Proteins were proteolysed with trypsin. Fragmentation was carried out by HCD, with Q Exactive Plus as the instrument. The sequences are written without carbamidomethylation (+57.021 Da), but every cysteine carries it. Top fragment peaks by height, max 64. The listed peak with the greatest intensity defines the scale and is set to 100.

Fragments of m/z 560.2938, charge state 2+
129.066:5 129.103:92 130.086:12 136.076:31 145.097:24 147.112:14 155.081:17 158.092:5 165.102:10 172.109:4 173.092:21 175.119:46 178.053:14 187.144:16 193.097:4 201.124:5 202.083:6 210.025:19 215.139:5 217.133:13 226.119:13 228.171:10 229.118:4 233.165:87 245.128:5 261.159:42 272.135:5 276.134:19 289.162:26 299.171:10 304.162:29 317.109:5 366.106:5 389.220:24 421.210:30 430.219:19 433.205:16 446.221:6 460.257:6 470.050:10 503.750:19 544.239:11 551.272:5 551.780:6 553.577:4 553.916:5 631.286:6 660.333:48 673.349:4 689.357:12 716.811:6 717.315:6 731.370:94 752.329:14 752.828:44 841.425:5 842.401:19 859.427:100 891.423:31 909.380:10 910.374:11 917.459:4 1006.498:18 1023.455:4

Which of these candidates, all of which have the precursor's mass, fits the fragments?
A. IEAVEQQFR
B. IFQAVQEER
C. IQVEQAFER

IFQAVQEER, choice B. Ion types: b and y; matched: 3 for A, 12 for B and 4 for C.

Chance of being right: 0.99
What each peak is: y1-NH3 at 158.092, y1 at 175.119, a2 at 233.165, b2 at 261.159, internal FQ at 276.134, internal QAV at 299.171, y2 at 304.162, b3 at 389.220, y7-H2O 2+ at 421.210, y7 2+ at 430.219, y3 at 433.205, b4 at 460.257, y8 2+ at 503.750, y4-NH3 at 544.239, parent-NH3 2+ at 551.780, y5 at 660.333, y6 at 731.370, y7-H2O at 841.425, y7-NH3 at 842.401, y7 at 859.427, y8 at 1006.498